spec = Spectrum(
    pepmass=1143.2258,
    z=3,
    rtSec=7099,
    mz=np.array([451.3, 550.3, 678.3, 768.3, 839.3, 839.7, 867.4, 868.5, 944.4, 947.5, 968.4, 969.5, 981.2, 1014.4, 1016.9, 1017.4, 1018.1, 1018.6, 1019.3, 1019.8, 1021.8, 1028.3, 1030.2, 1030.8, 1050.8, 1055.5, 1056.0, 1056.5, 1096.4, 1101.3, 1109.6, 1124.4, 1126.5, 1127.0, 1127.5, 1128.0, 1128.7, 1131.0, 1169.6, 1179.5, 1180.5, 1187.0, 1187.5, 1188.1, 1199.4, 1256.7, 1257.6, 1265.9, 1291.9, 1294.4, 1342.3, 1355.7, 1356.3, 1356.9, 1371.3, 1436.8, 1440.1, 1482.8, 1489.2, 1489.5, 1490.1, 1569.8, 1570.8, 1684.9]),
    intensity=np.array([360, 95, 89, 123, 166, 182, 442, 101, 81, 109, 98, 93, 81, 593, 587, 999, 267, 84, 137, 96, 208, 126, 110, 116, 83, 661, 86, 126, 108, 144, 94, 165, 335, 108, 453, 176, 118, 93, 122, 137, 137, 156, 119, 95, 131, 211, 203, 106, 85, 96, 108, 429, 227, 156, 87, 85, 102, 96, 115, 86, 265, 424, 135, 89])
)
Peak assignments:
* 451.3 = y1 +K[TMTpro]
* 550.3 = y2 +V
* 839.3 = y4 +C[Carbamidomethyl]E
* 968.4 = y5 +E
* 1055.5 = y6 +S
* 1126.5 = y7 +A
* 768.3 = b4
* 867.4 = b5 +V
* 1014.4 = b6 +F
* 1127.5 = b7 +L
* 1256.7 = b8 +E
* 1355.7 = b9 +V
* 1569.8 = b11 +DV
* 1684.9 = b12 +D
* 1187.0 = b18++
* 1489.2 = b23++
* 1371.3 = y21-H2O++
* 1109.6 = b7-H2O or y7-NH3
* 868.5 = b5 13C
* 1257.6 = b8 13C
* 1570.8 = b11 13C
Proposed peptide: [TMTpro]-YSNVVFLEVDVDDC[Carbamidomethyl]QDVASEC[Carbamidomethyl]EVK[TMTpro] [almost certain, 99%]
Chemical formula: C135[13C]14H233N31[15N]4O52S2; Calculated monoisotopic mass: 3426.6456 Da; Mass error: +2.9 ppm; Share of listed intensity explained: 44%; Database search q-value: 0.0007

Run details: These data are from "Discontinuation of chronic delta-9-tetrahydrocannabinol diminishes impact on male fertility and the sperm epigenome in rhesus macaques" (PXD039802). Sampled organism(s): Macaca mulatta. Sample conditions: run type: fraction series; material: seminal fluid; mixed conditions: pre-THC, moderate THC, heavy THC and post-discontinuation samples plus pooled reference. The proteins had been digested by trypsin. Instrument for these spectra: Orbitrap Fusion. Fragments were measured at unit resolution, so match them within 0.5 m/z.